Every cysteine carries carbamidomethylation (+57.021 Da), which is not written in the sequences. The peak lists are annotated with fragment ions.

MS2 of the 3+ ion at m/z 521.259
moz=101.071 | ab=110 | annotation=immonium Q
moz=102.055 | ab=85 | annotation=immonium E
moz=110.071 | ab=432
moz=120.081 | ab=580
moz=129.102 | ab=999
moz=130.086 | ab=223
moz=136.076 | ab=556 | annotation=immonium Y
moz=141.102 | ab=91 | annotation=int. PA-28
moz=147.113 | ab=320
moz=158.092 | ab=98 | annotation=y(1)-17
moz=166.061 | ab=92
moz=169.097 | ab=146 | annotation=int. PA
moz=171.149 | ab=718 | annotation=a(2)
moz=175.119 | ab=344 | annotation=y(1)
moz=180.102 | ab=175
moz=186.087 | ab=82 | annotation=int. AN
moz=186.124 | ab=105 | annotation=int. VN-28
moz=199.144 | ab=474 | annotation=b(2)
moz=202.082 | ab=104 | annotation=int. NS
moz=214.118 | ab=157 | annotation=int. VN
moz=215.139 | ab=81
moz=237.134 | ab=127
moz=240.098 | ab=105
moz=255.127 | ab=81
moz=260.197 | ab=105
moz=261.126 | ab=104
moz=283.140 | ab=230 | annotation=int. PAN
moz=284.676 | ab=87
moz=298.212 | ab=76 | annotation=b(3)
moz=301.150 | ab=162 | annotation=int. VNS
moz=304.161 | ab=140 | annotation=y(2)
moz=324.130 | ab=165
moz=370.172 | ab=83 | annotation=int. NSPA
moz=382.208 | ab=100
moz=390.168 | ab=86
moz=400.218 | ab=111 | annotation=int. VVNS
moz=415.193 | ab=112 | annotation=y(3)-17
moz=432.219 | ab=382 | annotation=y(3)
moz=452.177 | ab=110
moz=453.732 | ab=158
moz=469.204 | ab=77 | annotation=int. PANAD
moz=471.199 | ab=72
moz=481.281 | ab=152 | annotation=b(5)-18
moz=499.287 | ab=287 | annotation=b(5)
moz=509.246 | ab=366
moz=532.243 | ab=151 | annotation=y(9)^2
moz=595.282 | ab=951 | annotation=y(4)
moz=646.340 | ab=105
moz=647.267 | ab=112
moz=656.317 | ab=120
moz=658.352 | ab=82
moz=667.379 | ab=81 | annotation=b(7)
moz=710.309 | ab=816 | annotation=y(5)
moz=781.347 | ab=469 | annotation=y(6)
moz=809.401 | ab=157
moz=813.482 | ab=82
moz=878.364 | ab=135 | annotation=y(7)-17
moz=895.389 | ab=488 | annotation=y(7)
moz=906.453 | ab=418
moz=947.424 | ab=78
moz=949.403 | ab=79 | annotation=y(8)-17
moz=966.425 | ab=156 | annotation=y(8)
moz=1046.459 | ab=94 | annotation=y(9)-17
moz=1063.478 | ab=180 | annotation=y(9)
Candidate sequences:
1) VVVNSPANADYQER (99%)
PTMs: none
Monoisotopic mass: 1560.7532 Da
Share of listed intensity explained: 60%
Bonds covered: 11 of 13
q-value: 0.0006
Protein: Isoform 2 of LIM domain-binding protein 3 (LDB3, O75112-2)
Species: Homo sapiens
Neutral mass: 1560.755 Da

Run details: Organism(s): Homo sapiens. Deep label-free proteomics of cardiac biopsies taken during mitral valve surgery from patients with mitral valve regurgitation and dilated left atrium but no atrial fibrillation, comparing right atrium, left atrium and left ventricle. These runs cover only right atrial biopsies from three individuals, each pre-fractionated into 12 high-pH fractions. Experimental condition: material: right atrium biopsy; clinical group: mitral valve regurgitation; fraction: 8. Enzyme used for proteolysis: trypsin. For these measurements the instrument was Q Exactive and fragmentation was done by HCD.